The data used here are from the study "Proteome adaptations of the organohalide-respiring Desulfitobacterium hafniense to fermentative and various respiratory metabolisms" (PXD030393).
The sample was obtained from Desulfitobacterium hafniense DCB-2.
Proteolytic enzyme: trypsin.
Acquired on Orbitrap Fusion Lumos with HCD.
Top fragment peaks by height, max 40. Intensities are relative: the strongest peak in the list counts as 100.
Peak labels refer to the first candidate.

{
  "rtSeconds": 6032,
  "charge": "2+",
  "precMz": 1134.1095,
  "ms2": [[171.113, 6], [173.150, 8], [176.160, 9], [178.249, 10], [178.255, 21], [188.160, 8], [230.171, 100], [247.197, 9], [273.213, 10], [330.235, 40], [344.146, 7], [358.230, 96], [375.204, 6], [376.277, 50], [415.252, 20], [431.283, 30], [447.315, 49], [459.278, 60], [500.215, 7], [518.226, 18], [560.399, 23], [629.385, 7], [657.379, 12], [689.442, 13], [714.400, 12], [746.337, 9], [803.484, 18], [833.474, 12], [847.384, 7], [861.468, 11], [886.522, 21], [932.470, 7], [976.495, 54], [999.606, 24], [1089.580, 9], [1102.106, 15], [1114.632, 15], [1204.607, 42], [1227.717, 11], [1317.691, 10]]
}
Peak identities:
y1 +K[+229.1629] 376.277
y2 +A 447.315
y3 +I 560.399
y4 +E 689.442
y5 +N 803.484
b1 +[+229.1629]-Q 358.230
b2 +T 459.278
b4 +PT 657.379
b5 +G 714.400
b6 +F 861.468
b7 +D 976.495
b8 +I 1089.580
b9 +D 1204.607
b10 +L 1317.691
y6-CH4SO 886.522
y7-CH4SO 999.606
y8-CH4SO 1114.632
y9-CH4SO 1227.717
a1 330.235
a2 431.283
a4 629.385
a6 833.474
parent-CH4SO 2+ 1102.106
internal-DID 344.146
internal-PTGFD 518.226
intact tag 230.171
Top hit: [+229.1629]-QTPTGFDIDLM[+15.9949]NEIAK[+229.1629] - very high, 99%
Precursor mass error: +5.5 ppm
Backbone bonds with an ion: 14 of 15
Protein match: Extracellular solute-binding protein family 3 (Dhaf_4752, B8FYZ5)
Species: Desulfitobacterium hafniense